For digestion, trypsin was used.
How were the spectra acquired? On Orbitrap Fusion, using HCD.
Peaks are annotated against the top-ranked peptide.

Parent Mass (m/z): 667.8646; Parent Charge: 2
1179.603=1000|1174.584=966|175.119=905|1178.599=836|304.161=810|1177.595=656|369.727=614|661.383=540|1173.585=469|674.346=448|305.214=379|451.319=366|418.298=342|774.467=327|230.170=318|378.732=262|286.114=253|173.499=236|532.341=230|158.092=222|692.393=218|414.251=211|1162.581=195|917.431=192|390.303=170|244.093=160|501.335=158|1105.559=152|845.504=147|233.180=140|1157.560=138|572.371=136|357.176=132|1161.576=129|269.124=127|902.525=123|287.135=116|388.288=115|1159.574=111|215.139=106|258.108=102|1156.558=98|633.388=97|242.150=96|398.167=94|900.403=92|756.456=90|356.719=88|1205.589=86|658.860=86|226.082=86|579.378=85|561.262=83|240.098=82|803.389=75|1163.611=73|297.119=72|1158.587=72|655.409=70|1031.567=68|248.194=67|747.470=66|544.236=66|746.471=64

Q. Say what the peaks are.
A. y1 (175.119), y2 (304.161), y4 (561.262), y5 (674.346), y6 (803.389), y7 (917.431), b1 (418.298), b2 (532.341), b3 (661.383), b4 (774.467), b5 (902.525), b6 (1031.567), y1-NH3 (158.092), y2-NH3 (287.135), y4-NH3 (544.236), y7-NH3 (900.403), b4-H2O (756.456), a1 (390.303), a3 (633.388), a4 (746.471), parent-H2O^2 (658.860), NEL internal (357.176), cleaved tag (305.214)

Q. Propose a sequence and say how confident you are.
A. (+304.21)-LNELQEER, confident

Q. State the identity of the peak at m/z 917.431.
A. The peak at m/z 917.431 comes from y7, that is, the last 7 residues (NELQEER), charge 1+.

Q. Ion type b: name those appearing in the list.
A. b1, b2, b3, b4, b5 and b6.

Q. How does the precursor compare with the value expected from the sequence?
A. A theoretical m/z of 667.8654 puts the error at -1.2 ppm.